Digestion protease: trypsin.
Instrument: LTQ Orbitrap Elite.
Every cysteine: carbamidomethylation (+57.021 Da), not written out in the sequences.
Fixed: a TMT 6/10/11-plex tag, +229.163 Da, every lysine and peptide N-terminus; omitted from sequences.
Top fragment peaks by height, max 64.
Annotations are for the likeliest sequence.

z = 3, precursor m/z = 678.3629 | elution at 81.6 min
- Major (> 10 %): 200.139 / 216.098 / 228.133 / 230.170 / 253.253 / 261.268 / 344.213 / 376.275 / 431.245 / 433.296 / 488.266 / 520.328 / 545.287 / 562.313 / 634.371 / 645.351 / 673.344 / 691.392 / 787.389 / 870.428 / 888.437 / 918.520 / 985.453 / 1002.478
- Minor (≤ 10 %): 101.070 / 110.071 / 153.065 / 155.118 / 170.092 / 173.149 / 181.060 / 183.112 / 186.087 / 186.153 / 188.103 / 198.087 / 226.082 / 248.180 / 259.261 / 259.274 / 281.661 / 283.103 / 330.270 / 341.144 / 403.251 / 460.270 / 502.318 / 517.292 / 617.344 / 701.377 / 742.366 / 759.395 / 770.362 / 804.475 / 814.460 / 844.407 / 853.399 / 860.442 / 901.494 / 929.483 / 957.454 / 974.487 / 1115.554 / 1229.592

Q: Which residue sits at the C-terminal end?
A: K = lysine.

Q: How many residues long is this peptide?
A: 13 residues.

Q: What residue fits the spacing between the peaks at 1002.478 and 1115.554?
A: Difference 113.076, in line with leucine or isoleucine (L/I) (residue mass 113.084).

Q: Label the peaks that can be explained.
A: Q immonium (101.070); whole tag (230.170); b1 (344.213); y1 (376.275); a2 (403.251); b2 (431.245); a3 (502.318); a4 (617.344); b4 (645.351); b5-NH3 (742.366); b5 (759.395); y5-NH3 (901.494); y5 (918.520); b7-NH3 (985.453); b7 (1002.478); b8 (1115.554)

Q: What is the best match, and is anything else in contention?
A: NSVDNDQIRDDRK
Match confidence: secure, 98%

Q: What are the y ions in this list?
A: y1 and y5.

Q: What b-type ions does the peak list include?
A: b1, b2, b4, b5, b7 and b8.

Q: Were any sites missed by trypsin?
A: Yes, 2: after R9 and R12.

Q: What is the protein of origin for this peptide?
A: Uncharacterized protein (MGAL_10B070820, A0A8B6HMP2), residues 56 to 68.